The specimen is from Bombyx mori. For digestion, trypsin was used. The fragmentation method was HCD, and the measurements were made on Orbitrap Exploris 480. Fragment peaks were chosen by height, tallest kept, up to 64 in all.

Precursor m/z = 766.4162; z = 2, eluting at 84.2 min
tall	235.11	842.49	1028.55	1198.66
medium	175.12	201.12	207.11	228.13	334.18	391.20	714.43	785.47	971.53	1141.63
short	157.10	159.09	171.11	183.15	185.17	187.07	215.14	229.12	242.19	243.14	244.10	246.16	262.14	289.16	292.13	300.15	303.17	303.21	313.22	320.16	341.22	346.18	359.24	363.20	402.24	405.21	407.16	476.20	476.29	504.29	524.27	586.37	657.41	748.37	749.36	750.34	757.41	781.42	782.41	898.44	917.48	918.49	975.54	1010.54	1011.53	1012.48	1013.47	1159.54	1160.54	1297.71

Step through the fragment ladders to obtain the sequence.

The precursor sits at m/z 766.4162 with charge 2+, so the neutral mass is 1530.818 Da.

The y series goes from the C-terminus, and its starting value is water plus a proton (19.018):
y1 175.12: +156.10 = R
y2 246.16: +71.04 = A
y3 359.24: +113.08 = L/I
y5 586.37: +227.13 = a gap that may be A + R, or L/I + N, or Q + V (this step gives no order)
y6 657.41: +71.04 = A
y7 714.43: +57.02 = G
y8 785.47: +71.04 = A
y9 842.49: +57.02 = G
y10 971.53: +129.04 = E
y11 1028.55: +57.02 = G
y12 1141.63: +113.08 = L/I
y13 1198.66: +57.03 = G
y14 1297.71: +99.05 = V
From the last y ion up to MH+: 234.12 = a gap that may be A + Y, or F + S, or H + P (this step gives no order)

Start at 1.007 (a proton) and follow the b series from the N-terminus:
b2 235.11: +234.10 = a gap that may be A + Y, or F + S, or H + P (this step gives no order)
b3 334.18: +99.07 = V
b4 391.20: +57.02 = G
b5 504.29: +113.09 = L/I

These singly charged ions give only part of the sequence: [gap 234.10]VGLGEGAGA[gap 227.13]LAR. Leu and Ile weigh the same, so both are written L.

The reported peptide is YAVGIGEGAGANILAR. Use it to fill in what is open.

Gap 234.10 -> YA (234.100)
Gap 227.13 -> NI (227.127)
Whole peptide: calculated 1530.815 Da, measured 1530.818.

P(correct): 99%
Interpreted peaks: {"int(VG)": 157.10, "int(AV)": 171.11, "y1": 175.12, "int(GE)": 187.07, "a2": 207.11, "int(NI)": 228.13, "b2": 235.11, "int(GEG)": 244.10, "y2": 246.16, "int(IGE)": 300.15, "b3": 334.18, "int(NIL)": 341.22, "y3": 359.24, "a4": 363.20, "b4": 391.20, "a5": 476.29, "b5": 504.29, "y5": 586.37, "y6": 657.41, "y7": 714.43, "prec-H2O++": 757.41, "y8": 785.47, "y9": 842.49, "y10": 971.53, "y11-H2O": 1010.54, "y11-NH3": 1011.53, "y11": 1028.55, "y12": 1141.63, "y13": 1198.66, "y14": 1297.71}